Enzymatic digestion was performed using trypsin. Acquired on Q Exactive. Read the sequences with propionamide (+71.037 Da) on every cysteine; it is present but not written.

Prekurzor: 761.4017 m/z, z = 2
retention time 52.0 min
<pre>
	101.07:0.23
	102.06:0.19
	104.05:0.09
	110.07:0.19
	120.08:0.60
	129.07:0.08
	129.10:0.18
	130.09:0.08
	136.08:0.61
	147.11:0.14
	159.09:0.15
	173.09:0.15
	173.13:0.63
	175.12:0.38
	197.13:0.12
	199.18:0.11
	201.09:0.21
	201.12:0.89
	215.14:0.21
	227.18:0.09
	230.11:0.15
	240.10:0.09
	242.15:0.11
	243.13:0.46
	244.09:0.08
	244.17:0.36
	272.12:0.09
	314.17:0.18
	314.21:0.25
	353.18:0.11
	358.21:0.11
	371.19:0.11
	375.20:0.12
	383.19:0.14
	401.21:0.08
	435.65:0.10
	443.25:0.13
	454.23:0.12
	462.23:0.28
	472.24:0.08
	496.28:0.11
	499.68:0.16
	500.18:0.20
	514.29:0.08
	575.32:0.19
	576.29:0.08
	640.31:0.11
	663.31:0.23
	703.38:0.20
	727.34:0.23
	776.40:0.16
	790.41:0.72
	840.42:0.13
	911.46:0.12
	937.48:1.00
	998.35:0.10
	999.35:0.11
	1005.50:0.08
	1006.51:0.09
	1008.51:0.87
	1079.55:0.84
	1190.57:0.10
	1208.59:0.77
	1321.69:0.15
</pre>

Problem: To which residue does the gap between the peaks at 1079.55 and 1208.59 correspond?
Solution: A difference of 129.04 is observed; it matches glutamate (E), residue mass 129.04.

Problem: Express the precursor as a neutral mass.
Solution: 1520.789 Da, from (m/z − 1.00728) × 2.

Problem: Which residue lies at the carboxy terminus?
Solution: Arginine, i.e. R.

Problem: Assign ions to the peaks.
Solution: 175.12 -> y1 +R | 375.20 -> y3 +AE | 462.23 -> y4 +S | 575.32 -> y5 +L | 703.38 -> y6 +Q | 790.41 -> y7 +S | 937.48 -> y8 +F | 1008.51 -> y9 +A | 1079.55 -> y10 +A | 1208.59 -> y11 +E | 1321.69 -> y12 +I | 201.12 -> b2 +SL | 314.21 -> b3 +I | 443.25 -> b4 +E | 514.29 -> b5 +A | 496.28 -> b5-H2O | 173.13 -> a2 | 173.09 -> int. EA-CO | 199.18 -> int. LI-CO | 201.09 -> int. EA | 215.14 -> int. IE-CO | 227.18 -> int. LI | 242.15 -> int. QL | 243.13 -> int. IE | 272.12 -> int. EAA | 314.17 -> int. IEA | 401.21 -> int. LSAE | 101.07 -> Q immonium | 102.06 -> E immonium | 120.08 -> F immonium

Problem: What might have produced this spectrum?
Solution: SLIEAAFSQLSAER, almost certain

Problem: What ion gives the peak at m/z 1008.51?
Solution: At m/z 1008.51 the ion is y9, which denotes the last 9 residues (AFSQLSAER), charge 1+.

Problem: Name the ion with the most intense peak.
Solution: That peak, m/z 937.48, is y8: the last 8 residues (FSQLSAER), charge 1+.

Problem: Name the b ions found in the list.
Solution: b2, b3, b4 and b5.

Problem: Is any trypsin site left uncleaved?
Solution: Count: 0.